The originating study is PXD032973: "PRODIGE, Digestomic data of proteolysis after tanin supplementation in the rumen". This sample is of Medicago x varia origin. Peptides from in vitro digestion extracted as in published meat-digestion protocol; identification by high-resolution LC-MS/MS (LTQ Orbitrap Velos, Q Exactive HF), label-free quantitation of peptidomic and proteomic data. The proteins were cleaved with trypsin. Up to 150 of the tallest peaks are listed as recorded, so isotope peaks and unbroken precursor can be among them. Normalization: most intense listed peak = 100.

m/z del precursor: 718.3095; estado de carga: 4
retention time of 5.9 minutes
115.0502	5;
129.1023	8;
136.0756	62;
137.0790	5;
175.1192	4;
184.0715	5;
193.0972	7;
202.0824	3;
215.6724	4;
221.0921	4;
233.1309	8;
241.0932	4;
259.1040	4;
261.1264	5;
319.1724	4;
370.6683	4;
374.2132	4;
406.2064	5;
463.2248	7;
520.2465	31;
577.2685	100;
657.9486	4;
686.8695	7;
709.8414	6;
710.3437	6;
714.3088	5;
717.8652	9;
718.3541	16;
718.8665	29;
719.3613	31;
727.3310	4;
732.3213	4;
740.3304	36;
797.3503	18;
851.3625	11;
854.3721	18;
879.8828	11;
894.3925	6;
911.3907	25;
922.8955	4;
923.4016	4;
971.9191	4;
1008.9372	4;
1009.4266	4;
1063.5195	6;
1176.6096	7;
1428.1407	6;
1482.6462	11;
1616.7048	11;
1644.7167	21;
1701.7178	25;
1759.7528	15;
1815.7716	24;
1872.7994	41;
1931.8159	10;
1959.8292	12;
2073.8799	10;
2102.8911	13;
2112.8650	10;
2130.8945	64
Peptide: GGSGGSYGRGSRGGSGGSYGGGGSGGGYGGGSGSR
Probability correct: 0.99
Other contenders: none found
Formula: C111H168N44O47
Calculated mass: 2869.2108 Da
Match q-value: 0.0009
Protein match: Keratin, type I cytoskeletal 9 (KRT9, P35527)
Residues: 479-513
Fragment assignments:
115.0502 b2
136.0756 imm. Y
137.0790 imm. Y 13C
175.1192 y1
184.0715 b3-H2O
193.0972 int(YG-CO)
202.0824 b3
221.0921 int(YG)
241.0932 b4-H2O
259.1040 b4
319.1724 y3
370.6683 y8(2+)
406.2064 y4
463.2248 y5
520.2465 y6
577.2685 y7
732.3213 b18-H2O(2+)
740.3304 y8
797.3503 y9
851.3625 b20(2+)
854.3721 y10
879.8828 b21(2+)
911.3907 y11
971.9191 b24-NH3(2+)
1008.9372 b25(2+)
1009.4266 y25-NH3(2+)
1644.7167 b19
1701.7178 b20
1815.7716 b22
1872.7994 b23
1959.8292 b24
2073.8799 b26
2102.8911 a27
2112.8650 b27-H2O
2130.8945 b27